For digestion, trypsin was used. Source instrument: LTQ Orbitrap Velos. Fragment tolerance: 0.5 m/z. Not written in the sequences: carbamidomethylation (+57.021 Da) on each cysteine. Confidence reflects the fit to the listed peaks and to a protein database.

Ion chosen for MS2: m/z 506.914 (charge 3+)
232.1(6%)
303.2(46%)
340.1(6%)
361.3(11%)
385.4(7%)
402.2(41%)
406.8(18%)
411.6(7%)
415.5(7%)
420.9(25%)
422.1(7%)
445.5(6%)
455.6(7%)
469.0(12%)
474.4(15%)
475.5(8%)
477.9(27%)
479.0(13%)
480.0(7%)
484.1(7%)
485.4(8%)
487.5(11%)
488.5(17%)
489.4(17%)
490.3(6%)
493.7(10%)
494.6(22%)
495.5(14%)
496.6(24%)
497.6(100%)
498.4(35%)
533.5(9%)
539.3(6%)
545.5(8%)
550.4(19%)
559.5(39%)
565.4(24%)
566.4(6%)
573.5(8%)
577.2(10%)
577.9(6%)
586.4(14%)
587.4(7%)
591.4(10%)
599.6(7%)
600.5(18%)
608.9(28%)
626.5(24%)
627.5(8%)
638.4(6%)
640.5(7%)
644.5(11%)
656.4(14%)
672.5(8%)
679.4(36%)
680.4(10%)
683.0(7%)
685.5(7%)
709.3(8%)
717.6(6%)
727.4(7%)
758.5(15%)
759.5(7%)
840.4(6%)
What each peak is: {"232.1": "y2 +GR", "303.2": "y3 +A", "402.2": "y4 +V", "565.4": "y5 +Y", "679.4": "y6 +N", "656.4": "b5", "727.4": "b6 +A", "840.4": "b7 +L", "420.9": "b7^2", "477.9": "b8^2 +N", "559.5": "b9^2 +Y", "608.9": "b10^2 +V", "644.5": "b11^2 +A", "709.3": "b6-H2O", "550.4": "b9-H2O^2", "566.4": "y5 13C", "680.4": "y6 13C"}
Putative IDs:
1) EEHLM(ox)ALNYVAGR [secure, 99%]
Mods: oxidation on M5
Formula: C65H103N19O21S
Share of listed intensity explained: 37%
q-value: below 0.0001
Observed mass: 1517.720 Da
Residues whose order the peaks leave open: E1-M5, G12-R13